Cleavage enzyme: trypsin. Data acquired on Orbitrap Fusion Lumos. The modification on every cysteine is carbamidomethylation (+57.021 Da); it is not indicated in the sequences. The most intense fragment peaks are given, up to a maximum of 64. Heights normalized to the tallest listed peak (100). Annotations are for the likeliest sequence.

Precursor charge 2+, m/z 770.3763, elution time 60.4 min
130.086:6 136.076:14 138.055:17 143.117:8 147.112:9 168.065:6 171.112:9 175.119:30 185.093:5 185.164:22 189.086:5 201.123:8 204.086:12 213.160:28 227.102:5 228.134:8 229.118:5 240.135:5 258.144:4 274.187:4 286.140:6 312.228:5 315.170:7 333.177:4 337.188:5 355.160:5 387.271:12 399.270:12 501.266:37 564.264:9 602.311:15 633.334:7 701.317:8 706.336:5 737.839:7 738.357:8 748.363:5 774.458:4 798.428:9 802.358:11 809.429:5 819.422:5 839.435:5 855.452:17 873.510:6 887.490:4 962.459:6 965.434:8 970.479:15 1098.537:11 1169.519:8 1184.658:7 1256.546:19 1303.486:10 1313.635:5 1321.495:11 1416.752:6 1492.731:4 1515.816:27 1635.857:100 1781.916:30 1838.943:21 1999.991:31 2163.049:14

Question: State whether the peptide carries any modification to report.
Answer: The answer is no.

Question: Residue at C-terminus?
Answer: Residue: lysine (K).

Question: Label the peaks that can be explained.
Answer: [(130.09, "y1-NH3"), (136.08, "imm(Y)"), (143.12, "a2"), (147.11, "y1"), (171.11, "b2"), (258.14, "y2-H2O"), (564.26, "y5"), (701.32, "y6"), (802.36, "y7"), (839.44, "b8"), (965.43, "y8"), (1169.52, "y10"), (1256.55, "y11")]

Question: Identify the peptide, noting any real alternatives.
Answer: GLISGFYTHSNSEK
Est. probability: 99%
Alternative assignments: none

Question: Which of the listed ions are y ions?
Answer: y1, y5, y6, y7, y8, y10 and y11.

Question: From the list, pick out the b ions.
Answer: b2 and b8.